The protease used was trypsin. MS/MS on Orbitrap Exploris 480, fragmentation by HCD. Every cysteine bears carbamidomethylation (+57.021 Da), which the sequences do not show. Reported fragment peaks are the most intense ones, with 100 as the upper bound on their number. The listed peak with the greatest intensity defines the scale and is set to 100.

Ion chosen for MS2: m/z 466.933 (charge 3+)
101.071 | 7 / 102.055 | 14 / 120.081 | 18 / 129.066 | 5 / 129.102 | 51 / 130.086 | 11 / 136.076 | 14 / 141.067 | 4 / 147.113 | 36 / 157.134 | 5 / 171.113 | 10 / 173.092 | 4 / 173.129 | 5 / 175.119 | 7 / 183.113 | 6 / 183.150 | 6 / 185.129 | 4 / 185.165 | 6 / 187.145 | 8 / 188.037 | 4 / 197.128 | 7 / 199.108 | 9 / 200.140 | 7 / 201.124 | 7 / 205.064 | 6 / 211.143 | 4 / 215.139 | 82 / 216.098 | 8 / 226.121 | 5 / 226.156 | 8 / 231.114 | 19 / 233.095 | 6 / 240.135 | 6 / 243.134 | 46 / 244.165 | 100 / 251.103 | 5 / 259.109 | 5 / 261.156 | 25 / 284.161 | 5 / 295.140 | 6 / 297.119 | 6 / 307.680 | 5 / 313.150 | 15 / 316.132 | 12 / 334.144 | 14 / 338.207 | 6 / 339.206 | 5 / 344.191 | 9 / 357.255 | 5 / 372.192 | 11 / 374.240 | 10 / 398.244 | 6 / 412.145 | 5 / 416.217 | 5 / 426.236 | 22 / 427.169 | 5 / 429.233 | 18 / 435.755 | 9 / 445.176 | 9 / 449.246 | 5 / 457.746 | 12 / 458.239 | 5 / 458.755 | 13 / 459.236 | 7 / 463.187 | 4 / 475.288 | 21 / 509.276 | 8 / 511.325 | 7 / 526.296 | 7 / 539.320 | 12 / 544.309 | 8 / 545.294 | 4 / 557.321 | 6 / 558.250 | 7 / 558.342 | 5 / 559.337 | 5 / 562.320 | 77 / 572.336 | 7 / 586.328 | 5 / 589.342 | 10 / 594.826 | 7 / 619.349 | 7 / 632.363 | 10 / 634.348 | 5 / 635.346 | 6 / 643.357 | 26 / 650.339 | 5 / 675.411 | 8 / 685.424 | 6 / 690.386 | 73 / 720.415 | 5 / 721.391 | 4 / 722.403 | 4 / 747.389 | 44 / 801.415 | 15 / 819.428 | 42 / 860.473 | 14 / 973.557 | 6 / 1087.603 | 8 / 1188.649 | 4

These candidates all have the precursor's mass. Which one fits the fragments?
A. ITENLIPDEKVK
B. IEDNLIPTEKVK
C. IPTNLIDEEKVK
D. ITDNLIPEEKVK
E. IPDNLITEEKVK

Answer: C, IPTNLIDEEKVK. How many b and y ions match? 3 for A, 3 for B, 13 for C, 4 for D and 6 for E.

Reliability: secure
Labelled peaks:
147.113  y1
632.363  y5
747.389  y6
860.473  y7
973.557  y8
1087.603  y9
544.309  y9²⁺
1188.649  y10
594.826  y10²⁺
643.357  y11²⁺
211.143  b2
426.236  b4
539.320  b5
129.102  y1-H2O
130.086  y1-NH3
357.255  y3-NH3
307.680  y5-H2O²⁺
634.348  y11-H2O²⁺
183.150  a2
398.244  a4
511.325  a5
102.055  Imm-E